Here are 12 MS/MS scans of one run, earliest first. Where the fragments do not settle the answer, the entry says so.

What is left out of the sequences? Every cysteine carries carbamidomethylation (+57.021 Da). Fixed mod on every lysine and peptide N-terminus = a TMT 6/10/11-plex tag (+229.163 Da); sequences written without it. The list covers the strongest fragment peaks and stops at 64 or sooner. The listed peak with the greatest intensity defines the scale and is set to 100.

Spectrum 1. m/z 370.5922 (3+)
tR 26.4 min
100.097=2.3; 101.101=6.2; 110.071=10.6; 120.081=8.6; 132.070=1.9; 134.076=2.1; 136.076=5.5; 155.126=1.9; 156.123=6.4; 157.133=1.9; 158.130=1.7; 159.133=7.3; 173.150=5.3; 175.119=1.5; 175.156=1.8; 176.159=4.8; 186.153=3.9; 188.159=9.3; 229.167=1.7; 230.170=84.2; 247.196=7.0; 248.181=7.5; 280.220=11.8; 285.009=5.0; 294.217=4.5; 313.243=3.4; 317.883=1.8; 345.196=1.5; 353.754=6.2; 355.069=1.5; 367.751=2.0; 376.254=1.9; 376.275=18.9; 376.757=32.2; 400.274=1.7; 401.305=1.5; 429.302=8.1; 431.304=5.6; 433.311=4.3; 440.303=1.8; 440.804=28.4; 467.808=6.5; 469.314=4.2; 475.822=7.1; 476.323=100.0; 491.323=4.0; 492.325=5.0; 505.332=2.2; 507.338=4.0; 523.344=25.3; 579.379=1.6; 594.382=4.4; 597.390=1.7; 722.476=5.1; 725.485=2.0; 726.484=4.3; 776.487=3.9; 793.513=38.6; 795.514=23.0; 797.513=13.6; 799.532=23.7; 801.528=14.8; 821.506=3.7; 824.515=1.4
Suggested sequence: unidentified
Neutral mass: 1108.755 Da

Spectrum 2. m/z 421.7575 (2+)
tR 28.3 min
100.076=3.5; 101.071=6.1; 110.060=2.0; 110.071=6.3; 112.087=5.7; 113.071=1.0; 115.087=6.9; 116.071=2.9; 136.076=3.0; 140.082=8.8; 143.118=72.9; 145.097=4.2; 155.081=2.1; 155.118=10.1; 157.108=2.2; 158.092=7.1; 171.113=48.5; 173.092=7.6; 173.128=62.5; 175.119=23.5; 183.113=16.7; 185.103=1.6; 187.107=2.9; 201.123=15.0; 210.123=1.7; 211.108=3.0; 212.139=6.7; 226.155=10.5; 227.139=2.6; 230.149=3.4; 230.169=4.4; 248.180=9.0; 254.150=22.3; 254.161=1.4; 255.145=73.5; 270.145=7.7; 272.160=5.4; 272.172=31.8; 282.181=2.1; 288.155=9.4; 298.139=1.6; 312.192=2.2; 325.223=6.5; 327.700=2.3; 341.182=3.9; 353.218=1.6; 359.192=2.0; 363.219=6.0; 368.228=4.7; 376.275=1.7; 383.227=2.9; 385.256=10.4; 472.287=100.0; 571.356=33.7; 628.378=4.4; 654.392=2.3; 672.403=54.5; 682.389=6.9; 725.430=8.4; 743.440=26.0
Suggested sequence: unknown
Neutral mass: 841.500 Da

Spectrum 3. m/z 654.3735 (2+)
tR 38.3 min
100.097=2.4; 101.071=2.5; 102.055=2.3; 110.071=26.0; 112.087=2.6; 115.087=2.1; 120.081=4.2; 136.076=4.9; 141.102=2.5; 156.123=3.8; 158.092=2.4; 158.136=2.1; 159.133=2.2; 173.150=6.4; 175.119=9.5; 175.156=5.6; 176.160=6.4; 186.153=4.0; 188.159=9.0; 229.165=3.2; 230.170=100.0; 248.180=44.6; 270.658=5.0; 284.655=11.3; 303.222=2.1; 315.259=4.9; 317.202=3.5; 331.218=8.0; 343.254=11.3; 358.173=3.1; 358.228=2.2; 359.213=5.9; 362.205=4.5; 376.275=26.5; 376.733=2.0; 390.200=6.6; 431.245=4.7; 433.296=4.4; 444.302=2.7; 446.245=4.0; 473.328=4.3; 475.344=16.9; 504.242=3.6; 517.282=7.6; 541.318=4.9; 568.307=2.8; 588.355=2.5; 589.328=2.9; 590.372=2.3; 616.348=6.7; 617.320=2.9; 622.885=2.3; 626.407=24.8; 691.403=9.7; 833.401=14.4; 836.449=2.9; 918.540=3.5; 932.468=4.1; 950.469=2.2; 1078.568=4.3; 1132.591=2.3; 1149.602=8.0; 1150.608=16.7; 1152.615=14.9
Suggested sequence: ELGSMQGK (0.70)
Neutral mass: 1306.732 Da
Interpreted peaks: 230.170 -> whole tag, 376.275 -> y_1+, 331.218 -> a_1+, 616.348 -> b_4+, 359.213 -> b_1+, 433.296 -> y_2+, 932.468 -> b_7+, 836.449 -> y_6+, 444.302 -> a_2+, 101.071 -> immonium Q, 588.355 -> a_4+, 102.055 -> immonium E

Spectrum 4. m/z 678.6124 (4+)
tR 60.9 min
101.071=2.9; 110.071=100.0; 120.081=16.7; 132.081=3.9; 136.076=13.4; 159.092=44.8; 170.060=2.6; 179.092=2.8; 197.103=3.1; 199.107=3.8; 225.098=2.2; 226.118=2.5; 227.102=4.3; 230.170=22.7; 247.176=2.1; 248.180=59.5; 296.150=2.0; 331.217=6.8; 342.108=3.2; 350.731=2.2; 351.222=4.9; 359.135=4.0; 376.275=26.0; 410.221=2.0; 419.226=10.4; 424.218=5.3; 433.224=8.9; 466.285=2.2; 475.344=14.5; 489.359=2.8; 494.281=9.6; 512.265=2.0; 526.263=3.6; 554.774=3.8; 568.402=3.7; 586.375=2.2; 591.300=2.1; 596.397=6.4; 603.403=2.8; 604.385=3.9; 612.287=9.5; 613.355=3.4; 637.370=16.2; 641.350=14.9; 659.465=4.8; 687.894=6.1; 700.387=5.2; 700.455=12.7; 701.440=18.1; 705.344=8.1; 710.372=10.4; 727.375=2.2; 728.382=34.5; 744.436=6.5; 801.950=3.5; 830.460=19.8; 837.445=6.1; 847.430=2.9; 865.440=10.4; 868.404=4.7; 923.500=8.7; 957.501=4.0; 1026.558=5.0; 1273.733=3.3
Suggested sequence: no confident match
Neutral mass: 2710.420 Da

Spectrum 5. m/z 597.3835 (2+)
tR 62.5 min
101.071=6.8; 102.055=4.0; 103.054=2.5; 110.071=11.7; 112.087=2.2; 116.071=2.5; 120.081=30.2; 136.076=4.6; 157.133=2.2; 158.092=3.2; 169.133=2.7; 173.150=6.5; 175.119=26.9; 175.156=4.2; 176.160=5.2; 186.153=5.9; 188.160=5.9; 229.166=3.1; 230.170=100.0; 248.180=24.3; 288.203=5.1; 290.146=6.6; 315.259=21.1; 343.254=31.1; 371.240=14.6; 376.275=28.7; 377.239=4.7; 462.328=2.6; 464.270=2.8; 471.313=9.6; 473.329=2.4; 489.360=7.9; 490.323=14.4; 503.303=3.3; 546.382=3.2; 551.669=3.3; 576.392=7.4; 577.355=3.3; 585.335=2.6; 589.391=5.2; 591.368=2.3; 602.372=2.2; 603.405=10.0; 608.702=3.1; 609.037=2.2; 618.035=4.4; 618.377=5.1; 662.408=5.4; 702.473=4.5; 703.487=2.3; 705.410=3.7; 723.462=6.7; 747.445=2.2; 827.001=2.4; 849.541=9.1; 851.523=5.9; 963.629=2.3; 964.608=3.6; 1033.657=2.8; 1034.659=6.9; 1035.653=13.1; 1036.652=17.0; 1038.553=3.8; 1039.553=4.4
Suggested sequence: LFSAGLK (0.85)
Calculated mass: 1192.7585 Da | Intensity explained: 45% | Neutral mass: 1192.752 Da
Interpreted peaks: 230.170 -> whole tag, 343.254 -> b_1+, 120.081 -> immonium F, 376.275 -> y_1+, 315.259 -> a_1+, 490.323 -> b_2+, 489.360 -> y_2+, 851.523 -> y_6+, 705.410 -> b_5+, 577.355 -> b_3+, 546.382 -> y_3+, 462.328 -> a_2+

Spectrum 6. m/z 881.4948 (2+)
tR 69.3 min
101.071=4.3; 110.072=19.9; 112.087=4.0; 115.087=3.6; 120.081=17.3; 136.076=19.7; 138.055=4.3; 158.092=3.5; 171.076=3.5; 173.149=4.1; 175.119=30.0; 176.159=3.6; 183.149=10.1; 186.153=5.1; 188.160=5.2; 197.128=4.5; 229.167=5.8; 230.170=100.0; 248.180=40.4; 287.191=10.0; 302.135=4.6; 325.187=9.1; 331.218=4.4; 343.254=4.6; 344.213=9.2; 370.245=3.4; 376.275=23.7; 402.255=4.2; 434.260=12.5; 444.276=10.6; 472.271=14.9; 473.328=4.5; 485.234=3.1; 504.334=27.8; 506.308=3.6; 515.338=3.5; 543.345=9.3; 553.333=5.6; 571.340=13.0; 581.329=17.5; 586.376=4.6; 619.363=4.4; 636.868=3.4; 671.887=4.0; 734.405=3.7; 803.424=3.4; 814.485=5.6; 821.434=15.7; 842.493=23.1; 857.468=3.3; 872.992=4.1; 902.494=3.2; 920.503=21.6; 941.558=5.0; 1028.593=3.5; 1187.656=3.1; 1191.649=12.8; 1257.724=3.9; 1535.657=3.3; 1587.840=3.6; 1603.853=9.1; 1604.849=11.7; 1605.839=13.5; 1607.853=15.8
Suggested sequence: GGQVYSVPIGGMLVR (0.99)
Calculated mass: 1760.9810 Da | Intensity explained: 51% | Neutral mass: 1760.975 Da
Interpreted peaks: 230.170 -> whole tag, 175.119 -> y_1+, 842.493 -> y_8+, 920.503 -> b_7+, 136.076 -> immonium Y, 821.434 -> b_6+, 472.271 -> b_3+, 571.340 -> b_4+, 1191.649 -> y_11+, 444.276 -> a_3+, 287.191 -> b_1+, 543.345 -> a_4+, 344.213 -> b_2+, 325.187 -> internal PIGG, 553.333 -> b_4-H2O+, 941.558 -> y_9+, 101.071 -> immonium Q, 112.087 -> immonium R-NH3, 734.405 -> b_5+, 1028.593 -> y_10+, 158.092 -> y_1-NH3+, 803.424 -> b_6-H2O+, 370.245 -> y_3-NH3+, 902.494 -> b_7-H2O+, 1187.656 -> b_10+

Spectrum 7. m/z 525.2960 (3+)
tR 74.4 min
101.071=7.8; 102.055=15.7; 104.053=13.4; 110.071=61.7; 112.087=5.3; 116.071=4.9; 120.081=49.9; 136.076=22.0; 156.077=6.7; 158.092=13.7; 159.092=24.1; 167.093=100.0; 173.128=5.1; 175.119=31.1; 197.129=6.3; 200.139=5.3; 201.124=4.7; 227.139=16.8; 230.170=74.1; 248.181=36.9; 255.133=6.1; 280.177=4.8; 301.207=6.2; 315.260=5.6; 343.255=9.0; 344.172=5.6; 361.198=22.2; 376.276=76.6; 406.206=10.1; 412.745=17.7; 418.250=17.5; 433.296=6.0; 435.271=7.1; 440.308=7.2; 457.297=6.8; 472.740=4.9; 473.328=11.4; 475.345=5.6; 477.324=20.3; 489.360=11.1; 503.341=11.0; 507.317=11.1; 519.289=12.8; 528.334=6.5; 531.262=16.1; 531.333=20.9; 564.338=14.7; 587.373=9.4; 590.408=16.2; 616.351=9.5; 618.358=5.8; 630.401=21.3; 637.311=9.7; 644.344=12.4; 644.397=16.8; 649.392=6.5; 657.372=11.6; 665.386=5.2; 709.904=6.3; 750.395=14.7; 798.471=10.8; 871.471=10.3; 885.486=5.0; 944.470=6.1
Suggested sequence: VQAEIDAVIGSSR (0.90)
Calculated mass: 1572.8674 Da | Intensity explained: 20% | Neutral mass: 1572.866 Da
Interpreted peaks: 230.170 -> whole tag, 175.119 -> y_1+, 102.055 -> immonium E, 158.092 -> y_1-NH3+, 519.289 -> y_5+, 657.372 -> b_4+, 406.206 -> y_4+, 101.071 -> immonium Q, 457.297 -> b_2+, 528.334 -> b_3+, 618.358 -> y_6+, 112.087 -> immonium R-NH3, 885.486 -> b_6+

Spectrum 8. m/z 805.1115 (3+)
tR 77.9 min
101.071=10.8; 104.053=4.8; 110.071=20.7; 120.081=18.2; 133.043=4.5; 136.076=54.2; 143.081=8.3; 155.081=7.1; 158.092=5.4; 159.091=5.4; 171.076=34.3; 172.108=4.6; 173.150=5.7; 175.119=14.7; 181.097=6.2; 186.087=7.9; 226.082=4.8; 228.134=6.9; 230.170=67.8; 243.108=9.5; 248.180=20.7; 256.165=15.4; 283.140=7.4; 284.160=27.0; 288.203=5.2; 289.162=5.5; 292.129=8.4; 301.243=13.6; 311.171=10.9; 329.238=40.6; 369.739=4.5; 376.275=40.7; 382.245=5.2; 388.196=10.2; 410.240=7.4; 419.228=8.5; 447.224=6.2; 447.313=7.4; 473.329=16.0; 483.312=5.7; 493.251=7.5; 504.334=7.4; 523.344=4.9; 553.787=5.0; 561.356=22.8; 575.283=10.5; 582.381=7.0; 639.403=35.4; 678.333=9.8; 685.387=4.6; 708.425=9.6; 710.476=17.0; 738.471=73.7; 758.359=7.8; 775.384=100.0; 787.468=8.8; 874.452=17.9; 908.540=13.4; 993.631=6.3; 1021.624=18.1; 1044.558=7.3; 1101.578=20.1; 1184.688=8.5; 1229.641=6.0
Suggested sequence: unknown
Neutral mass: 2412.313 Da

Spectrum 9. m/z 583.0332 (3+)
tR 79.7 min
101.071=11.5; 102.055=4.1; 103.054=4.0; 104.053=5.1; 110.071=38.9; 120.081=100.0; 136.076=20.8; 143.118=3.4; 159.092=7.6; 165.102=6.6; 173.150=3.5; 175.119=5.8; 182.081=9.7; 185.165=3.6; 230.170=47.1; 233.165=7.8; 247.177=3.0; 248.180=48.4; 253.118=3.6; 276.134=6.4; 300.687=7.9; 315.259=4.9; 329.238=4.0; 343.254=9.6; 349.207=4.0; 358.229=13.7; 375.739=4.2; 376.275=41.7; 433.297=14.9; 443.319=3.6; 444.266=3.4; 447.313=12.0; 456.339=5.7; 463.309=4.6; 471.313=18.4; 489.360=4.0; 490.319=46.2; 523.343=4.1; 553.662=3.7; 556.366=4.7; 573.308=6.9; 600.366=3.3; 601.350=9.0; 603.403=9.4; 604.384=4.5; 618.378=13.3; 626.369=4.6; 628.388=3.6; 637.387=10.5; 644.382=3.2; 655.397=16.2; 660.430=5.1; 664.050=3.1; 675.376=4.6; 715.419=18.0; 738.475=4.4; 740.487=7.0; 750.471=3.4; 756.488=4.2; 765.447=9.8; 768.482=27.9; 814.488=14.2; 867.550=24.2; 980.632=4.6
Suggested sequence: VVQLSLFQGVAK (0.55)
Neutral mass: 1746.078 Da
Interpreted peaks: 120.081 -> immonium F, 230.170 -> whole tag, 376.275 -> y_1+, 447.313 -> y_2+, 101.071 -> immonium Q, 603.403 -> y_4+, 556.366 -> b_3+, 738.475 -> b_5-H2O+, 756.488 -> b_5+, 329.238 -> b_1+

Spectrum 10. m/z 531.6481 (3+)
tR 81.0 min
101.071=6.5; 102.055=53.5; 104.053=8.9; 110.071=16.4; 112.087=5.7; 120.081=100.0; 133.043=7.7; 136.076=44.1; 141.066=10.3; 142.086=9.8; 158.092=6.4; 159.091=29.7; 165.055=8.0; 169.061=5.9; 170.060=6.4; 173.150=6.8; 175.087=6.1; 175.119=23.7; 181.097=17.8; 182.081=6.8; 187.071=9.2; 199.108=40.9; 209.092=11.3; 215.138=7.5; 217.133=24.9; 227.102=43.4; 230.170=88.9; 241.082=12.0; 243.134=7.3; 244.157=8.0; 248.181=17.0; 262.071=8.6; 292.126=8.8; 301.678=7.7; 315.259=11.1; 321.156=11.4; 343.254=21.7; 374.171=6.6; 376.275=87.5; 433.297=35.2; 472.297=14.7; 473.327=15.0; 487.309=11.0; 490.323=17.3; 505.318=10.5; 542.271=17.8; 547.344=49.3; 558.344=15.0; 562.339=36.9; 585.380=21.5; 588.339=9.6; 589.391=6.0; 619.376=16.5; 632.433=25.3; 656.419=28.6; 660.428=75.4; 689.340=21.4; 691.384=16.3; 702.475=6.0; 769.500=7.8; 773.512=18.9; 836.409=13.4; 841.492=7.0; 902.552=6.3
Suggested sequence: IFGLLEEGEK (0.99)
Calculated mass: 1591.9227 Da | Intensity explained: 48% | Neutral mass: 1591.922 Da
Interpreted peaks: 120.081 -> immonium F, 230.170 -> whole tag, 376.275 -> y_1+, 660.428 -> b_4+, 102.055 -> immonium E, 547.344 -> b_3+, 562.339 -> y_3+, 632.433 -> a_4+, 343.254 -> b_1+, 773.512 -> b_5+, 490.323 -> b_2+, 691.384 -> y_4+, 315.259 -> a_1+, 487.309 -> y_2-H2O+, 505.318 -> y_2+, 244.157 -> y_2-H2O++, 902.552 -> b_6+

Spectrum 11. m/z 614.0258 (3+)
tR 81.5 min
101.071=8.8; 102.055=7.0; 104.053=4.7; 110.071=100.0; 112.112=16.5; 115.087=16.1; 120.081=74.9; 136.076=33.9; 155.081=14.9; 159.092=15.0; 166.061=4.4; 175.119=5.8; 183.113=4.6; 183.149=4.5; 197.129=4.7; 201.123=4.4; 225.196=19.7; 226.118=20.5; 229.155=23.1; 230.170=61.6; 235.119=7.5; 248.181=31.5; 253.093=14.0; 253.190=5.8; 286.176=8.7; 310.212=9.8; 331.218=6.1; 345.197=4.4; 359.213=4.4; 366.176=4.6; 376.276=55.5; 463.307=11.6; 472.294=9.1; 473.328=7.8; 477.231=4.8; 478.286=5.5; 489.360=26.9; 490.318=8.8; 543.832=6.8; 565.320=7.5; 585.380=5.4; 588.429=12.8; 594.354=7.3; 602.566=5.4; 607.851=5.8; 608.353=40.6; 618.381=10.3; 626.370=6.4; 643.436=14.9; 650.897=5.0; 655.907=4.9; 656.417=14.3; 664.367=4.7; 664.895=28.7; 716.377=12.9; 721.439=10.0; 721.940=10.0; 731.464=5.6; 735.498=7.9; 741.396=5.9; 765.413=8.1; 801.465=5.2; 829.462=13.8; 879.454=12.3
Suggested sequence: unknown
Neutral mass: 1839.056 Da

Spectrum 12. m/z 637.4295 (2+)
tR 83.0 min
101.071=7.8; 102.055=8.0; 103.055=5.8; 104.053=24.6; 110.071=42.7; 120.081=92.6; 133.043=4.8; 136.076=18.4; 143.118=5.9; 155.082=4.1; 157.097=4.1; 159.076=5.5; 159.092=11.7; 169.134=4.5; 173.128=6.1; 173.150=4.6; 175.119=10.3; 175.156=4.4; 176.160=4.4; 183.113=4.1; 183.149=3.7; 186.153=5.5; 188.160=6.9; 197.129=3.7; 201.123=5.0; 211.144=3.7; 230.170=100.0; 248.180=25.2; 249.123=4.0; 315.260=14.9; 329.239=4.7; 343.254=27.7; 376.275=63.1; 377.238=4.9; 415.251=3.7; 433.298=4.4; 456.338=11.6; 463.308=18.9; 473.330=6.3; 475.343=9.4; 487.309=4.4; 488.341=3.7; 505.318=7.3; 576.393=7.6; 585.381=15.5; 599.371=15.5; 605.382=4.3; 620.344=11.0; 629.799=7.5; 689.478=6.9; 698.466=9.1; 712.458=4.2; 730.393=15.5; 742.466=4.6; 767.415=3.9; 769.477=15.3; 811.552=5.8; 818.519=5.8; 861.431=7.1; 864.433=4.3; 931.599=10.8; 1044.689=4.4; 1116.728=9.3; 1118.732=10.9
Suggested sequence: LLELLSK (0.80) or ILELLSK (0.05)
These differ only by I and L, which have the same mass.
Neutral mass: 1272.844 Da
Interpreted peaks under the best match: 230.170 -> whole tag, 376.275 -> y_1+, 343.254 -> b_1+, 463.308 -> y_2+, 585.381 -> b_3+, 315.260 -> a_1+, 456.338 -> b_2+, 931.599 -> y_6+, 698.466 -> b_4+, 102.055 -> immonium E, 576.393 -> y_3+, 689.478 -> y_4+, 818.519 -> y_5+, 811.552 -> b_5+

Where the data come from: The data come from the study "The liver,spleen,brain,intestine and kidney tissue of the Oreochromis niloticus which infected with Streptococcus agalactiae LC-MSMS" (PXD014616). Species: Oreochromis niloticus niloticus. Sample details: fraction: 10. Enzyme used for proteolysis: trypsin. Data were collected with HCD fragmentation on Q Exactive.